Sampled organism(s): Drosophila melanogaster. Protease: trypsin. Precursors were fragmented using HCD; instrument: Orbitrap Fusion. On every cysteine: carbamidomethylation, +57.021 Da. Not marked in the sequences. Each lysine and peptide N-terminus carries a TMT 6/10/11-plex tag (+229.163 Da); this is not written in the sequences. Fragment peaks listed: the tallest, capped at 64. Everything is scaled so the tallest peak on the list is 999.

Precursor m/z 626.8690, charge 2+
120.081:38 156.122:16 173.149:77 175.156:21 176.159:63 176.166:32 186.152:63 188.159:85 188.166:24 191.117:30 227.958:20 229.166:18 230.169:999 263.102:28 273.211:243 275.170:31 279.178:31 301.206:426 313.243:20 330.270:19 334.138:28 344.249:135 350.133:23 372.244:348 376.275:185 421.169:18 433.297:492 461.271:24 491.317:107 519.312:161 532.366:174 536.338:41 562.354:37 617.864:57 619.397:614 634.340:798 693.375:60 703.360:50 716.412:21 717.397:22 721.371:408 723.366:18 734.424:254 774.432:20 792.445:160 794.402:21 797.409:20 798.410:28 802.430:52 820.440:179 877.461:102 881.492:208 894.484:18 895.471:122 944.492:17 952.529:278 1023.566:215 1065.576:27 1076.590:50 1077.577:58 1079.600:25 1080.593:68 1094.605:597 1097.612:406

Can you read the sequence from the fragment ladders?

Converting the precursor at m/z 626.8690 (2+) to neutral mass gives 1251.723 Da.

y-ion ladder, read starting at the C-terminus, from H2O plus a proton (19.018):
y1 376.275: +357.257 = K(+229.16)
y2 433.297: +57.022 = G
y3 532.366: +99.069 = V
y4 619.397: +87.031 = S
y5 734.424: +115.027 = D
y6 881.492: +147.068 = F
y7 952.529: +71.037 = A
Mass difference, last y ion to MH+: 300.20 = A with the terminal +229.16

Beginning at a proton (1.007), read the b ions from the N-terminus:
b1 301.206: +300.199 = A with the terminal +229.16
b2 372.244: +71.038 = A
b3 519.312: +147.068 = F
b4 634.340: +115.028 = D
b5 721.371: +87.031 = S
b6 820.440: +99.069 = V
b7 877.461: +57.021 = G
Spacing between the final b ion and MH+ minus water: 357.26 = K(+229.16)

We match the spectrum to AAFDSVGK, calculated mass 1251.723 Da.

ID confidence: almost certain, 99%
Fragment ions: cleaved tag = 230.169 | b(4) = 634.340 | y(4) = 619.397 | y(2) = 433.297 | b(1) = 301.206 | b(5) = 721.371 | b(2) = 372.244 | y(7) = 952.529 | y(5) = 734.424 | a(1) = 273.211 | y(6) = 881.492 | y(1) = 376.275 | b(6) = 820.440 | y(3) = 532.366 | b(3) = 519.312 | a(6) = 792.445 | a(2) = 344.249 | a(3) = 491.317 | b(7) = 877.461 | a(5) = 693.375 | p-H2O++ = 617.864 | b(6)-H2O = 802.430 | b(5)-H2O = 703.360 | F immonium = 120.081 | internal-AFD = 334.138 | internal-FD = 263.102 | internal-FDS = 350.133 | y(5)-NH3 = 717.397 | y(5)-H2O = 716.412 | internal-AFDS = 421.169